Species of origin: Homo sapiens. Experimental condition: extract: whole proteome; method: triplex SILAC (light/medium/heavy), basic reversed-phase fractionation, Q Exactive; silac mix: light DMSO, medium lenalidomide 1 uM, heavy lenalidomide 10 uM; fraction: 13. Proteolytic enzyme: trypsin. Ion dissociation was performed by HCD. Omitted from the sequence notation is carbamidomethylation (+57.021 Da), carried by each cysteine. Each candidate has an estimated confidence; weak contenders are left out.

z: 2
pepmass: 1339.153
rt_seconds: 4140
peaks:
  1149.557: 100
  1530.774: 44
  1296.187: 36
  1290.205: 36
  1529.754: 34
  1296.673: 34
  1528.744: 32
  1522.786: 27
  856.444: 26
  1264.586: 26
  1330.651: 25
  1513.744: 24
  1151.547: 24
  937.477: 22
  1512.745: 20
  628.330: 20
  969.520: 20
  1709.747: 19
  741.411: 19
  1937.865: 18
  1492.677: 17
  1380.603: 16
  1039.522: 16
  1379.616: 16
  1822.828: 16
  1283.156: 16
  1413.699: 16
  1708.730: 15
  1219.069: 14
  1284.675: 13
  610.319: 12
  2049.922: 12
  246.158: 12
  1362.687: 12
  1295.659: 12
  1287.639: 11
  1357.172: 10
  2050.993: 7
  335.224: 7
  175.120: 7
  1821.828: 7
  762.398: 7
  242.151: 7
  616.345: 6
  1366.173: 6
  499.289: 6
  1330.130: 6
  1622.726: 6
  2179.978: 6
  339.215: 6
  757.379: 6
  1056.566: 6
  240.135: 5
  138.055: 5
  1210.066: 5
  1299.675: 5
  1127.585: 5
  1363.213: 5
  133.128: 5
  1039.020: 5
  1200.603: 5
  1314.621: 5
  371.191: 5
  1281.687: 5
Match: LQEKELDLSELDDPDSAYLQEAR (99%)
Share of listed intensity explained: 47%
Bond coverage: 16 of 22
Protein match: Death domain-associated protein 6 (DAXX, Q9UER7)
Location: 205-227
Organism: Homo sapiens
Precursor neutral mass: 2676.291 Da
Order not fixed by the main ion series: L1-Q2, P14-D15, S16-Y18, L19-E21
Ion assignments: 175.120: y1, 246.158: y2, 616.345: y5, 937.477: y8, 1149.557: y10, 1264.586: y11, 1379.616: y12, 1492.677: y13, 1821.828: y16, 242.151: b2, 371.191: b3, 499.289: b4, 628.330: b5, 741.411: b6, 856.444: b7, 969.520: b8, 1056.566: b9, 1413.699: b12, 1528.744: b13, 1210.066: y21-NH3^2, 610.319: b5-H2O, 1039.522: b9-NH3, 1330.130: prec-H2O^2, 1330.651: prec-NH3^2, 1529.754: b13 M+1